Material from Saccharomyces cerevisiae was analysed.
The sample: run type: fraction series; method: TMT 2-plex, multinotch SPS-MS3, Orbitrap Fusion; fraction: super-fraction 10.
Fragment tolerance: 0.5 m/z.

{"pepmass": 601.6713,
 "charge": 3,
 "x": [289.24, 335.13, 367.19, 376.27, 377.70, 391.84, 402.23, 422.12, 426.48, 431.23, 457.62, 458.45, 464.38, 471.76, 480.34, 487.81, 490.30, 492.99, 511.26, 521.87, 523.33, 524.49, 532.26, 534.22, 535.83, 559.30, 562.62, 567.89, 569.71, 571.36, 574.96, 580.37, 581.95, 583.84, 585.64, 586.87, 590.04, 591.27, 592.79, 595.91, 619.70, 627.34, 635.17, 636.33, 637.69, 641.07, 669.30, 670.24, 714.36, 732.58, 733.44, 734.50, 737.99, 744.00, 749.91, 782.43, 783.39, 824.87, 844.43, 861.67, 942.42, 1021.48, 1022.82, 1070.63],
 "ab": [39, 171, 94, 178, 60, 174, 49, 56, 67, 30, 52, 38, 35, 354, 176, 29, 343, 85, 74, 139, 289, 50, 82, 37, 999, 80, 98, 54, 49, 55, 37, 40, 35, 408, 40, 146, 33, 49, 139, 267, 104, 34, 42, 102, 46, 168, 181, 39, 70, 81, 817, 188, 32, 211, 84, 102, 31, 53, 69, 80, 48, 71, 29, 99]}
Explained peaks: {"b(7)++": 535.83, "y(4)": 733.44, "b(6)++": 471.76, "y(2)": 523.33, "precursor-H2O+++": 595.91, "y(10)++": 744.00, "y(4) M+1": 734.50, "b(4)": 669.30, "y(1)": 376.27, "b(5)++": 391.84, "b(4)++": 335.13, "b(9)++": 641.07, "b(5)": 782.43, "y(3) or y(8)++": 636.33, "b(7)": 1070.63, "y(4)++": 367.19, "b(3)": 532.26, "y(5)": 861.67, "y(6)++": 511.26, "y(6)": 1021.48, "b(10)++": 714.36, "y(7)++": 567.89, "y(2) M+1": 524.49, "b(6)": 942.42, "b(4) M+1": 670.24, "a(1)": 289.24, "b(5) M+1": 783.39, "y(5)++": 431.23}
Peptide matches:
1. [TMT6plex]-SSQHLC[Carbamidomethyl]QPLFK[TMT6plex], probability 99%
Mods: a TMT 6/10/11-plex tag on the N-terminus, carbamidomethylation on C6 and a TMT 6/10/11-plex tag on K11 | Calculated mass: 1801.9915 Da | Protein: Phosphate system positive regulatory protein PHO81 (PHO81, P17442) | Position in protein: 542-552 | Protein's organism: Saccharomyces cerevisiae